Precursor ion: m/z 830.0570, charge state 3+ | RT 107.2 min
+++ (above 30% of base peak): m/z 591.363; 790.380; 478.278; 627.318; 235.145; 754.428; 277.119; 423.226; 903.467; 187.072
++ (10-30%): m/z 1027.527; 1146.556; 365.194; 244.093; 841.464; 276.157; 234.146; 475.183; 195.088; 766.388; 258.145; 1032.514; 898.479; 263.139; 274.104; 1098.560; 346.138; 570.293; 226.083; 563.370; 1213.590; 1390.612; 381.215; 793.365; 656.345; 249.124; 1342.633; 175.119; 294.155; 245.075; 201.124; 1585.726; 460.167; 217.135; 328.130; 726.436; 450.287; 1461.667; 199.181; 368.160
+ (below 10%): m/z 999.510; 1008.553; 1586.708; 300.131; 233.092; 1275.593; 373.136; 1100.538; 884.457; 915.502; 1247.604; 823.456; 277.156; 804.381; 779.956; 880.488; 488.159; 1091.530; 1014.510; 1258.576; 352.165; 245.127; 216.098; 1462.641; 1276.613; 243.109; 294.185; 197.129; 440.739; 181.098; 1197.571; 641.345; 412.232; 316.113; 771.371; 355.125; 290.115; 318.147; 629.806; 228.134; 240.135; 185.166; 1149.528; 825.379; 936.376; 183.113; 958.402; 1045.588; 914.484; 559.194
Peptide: HGVALLYSGEADENEIYGFFEK [very strong, 99%]
Mods: none
Elemental formula: C114H162N26O37
Theoretical neutral mass: 2487.1594 Da
Precursor error: -4.1 ppm
Bonds covered: 19 of 21
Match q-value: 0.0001
From protein: RNase H type-1 domain-containing protein (A0A8R2QTS7)
Precursor neutral mass: 2487.149 Da
Interpreted peaks: 591.363: b6, 790.380: y6, 478.278: b5, 627.318: y5, 754.428: b7, 277.119: int. FE, 423.226: y3, 903.467: y7, 187.072: int. GE, 1027.527: b10, 1146.556: y9, 365.194: b4, 244.093: int. EN, 841.464: b8, 276.157: y2, 195.088: b2, 258.145: y2-H2O, 1032.514: y8, 898.479: b9, 274.104: int. SGE, 1098.560: b11, 570.293: y4, 226.083: int. EN-H2O, 563.370: a6, 1213.590: b12, 1390.612: y11, 793.365: b15^2, 249.124: int. FE-CO, 1342.633: b13, 294.155: b3, 1585.726: b15, 726.436: a7, 450.287: a5, 1461.667: y12, 368.160: int. YGF, 1275.593: y10, 373.136: int. ENE, 823.456: b8-H2O, 277.156: int. LY, 1014.510: y8-H2O, 1258.576: y10-NH3, 352.165: int. GFF, 216.098: int. EN-CO, 440.739: b9-H2O^2, 412.232: b8-H2O^2, 316.113: int. EAD, 355.125: int. ENE-H2O, 228.134: int. GVA

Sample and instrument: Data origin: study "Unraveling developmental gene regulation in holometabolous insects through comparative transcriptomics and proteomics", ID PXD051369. Sample species: Bombyx mori. Recorded for this sample: material: whole animal; time: egg, freshly laid (white); stage: egg. Peptides were generated by digestion with trypsin. Instrument: Orbitrap Exploris 480 (fragmentation by HCD).